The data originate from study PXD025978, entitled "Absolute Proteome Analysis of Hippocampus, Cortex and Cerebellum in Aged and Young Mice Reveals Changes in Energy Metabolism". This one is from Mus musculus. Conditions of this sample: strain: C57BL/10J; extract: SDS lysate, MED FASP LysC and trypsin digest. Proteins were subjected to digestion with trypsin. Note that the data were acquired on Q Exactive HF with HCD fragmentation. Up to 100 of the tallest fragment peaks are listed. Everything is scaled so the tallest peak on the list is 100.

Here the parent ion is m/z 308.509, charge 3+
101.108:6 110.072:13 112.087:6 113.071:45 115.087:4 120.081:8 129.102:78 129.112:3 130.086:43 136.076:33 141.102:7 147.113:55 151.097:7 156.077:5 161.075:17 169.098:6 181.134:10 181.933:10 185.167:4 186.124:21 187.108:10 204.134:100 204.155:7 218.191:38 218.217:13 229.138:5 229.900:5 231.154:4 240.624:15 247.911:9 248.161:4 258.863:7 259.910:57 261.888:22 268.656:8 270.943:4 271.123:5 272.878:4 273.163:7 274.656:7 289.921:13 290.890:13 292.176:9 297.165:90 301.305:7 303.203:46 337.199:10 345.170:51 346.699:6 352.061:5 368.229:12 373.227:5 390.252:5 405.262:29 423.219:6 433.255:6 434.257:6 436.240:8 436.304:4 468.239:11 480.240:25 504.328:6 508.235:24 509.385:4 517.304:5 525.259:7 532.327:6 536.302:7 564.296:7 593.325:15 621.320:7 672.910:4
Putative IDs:
  GMRYIVGK (prob. 0.99)
Modified residues: none; Theoretical neutral mass: 922.5059 Da; Order not fixed by the main ion series: G1-M2
Fragment annotation: 101.108 [immonium K]; 112.087 [immonium R-NH3]; 129.102 [y1-H2O]; 129.112 [immonium R]; 130.086 [y1-NH3]; 136.076 [immonium Y]; 147.113 [y1]; 161.075 [a2]; 186.124 [y2-H2O]; 187.108 [y2-NH3]; 204.134 [y2]; 303.203 [y3]; 345.170 [b3]; 368.229 [y6++]; 433.255 [RYI internal]; 480.240 [a4]; 508.235 [b4]; 532.327 [RYIV internal]; 564.296 [MRYI internal]; 593.325 [a5]; 621.320 [b5]